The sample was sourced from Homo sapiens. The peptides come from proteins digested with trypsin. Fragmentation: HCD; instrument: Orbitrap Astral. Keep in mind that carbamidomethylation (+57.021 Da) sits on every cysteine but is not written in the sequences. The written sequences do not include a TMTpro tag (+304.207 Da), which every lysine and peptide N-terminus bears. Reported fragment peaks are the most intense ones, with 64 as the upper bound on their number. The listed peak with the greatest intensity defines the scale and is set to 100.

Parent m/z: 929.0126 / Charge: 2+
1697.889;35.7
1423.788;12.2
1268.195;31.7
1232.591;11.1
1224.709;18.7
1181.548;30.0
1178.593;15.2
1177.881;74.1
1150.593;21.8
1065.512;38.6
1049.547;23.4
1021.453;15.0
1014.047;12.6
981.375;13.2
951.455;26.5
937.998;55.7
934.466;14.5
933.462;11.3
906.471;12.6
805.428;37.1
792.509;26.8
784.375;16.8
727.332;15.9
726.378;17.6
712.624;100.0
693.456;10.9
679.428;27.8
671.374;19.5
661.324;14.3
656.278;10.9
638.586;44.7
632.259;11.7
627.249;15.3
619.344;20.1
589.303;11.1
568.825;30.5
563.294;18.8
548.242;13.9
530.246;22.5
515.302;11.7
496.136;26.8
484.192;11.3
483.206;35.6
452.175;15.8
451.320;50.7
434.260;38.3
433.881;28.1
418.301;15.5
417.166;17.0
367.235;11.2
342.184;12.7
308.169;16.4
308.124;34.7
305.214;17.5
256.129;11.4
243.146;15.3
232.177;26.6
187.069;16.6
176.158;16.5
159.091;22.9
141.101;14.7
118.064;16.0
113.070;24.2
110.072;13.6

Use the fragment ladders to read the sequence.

The precursor's neutral mass is 1856.011 Da, given m/z 929.0126 and charge 2+.

For the y series, read from the C-terminus and start from water plus a proton (19.018):
y1 451.320: +432.302 = K(+304.21)
y3 679.428: +228.108 = maybe D + L/I, or E + V, or M + P; order not shown
y4 792.509: +113.081 = L/I
Step from the final y ion to the whole peptide (MH+): 1064.51 = a gap that this step does not resolve

b ions: N-terminus first, starting mass one proton (1.007):
b1 434.260: +433.253 = E with the terminal +304.21
b2 563.294: +129.034 = E
b4 805.428: +242.134 = maybe E + L/I; order not shown
b5 934.466: +129.038 = E
b6 1065.512: +131.046 = M
b7 1178.593: +113.081 = L/I
Beyond the last b ion, up to the whole peptide (MH+, less water): 660.41 = a gap that this step does not resolve

Sequence with mass gaps: EE[gap 242.134]EML[gap 228.108]K. L = Leu or Ile.

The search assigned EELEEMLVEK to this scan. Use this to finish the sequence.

LE weighs 242.127, for the gap of 242.134.
VE weighs 228.111, for the gap of 228.108.
The peptide's calculated mass is 1856.010 Da.

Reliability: very high, 99%
Labelled peaks: 305.21: intact tag; 434.26: b1; 451.32: y1; 563.29: b2; 679.43: y3; 792.51: y4; 805.43: b4; 906.47: a5; 934.47: b5; 1065.51: b6; 1150.59: a7; 1178.59: b7; 1423.79: y9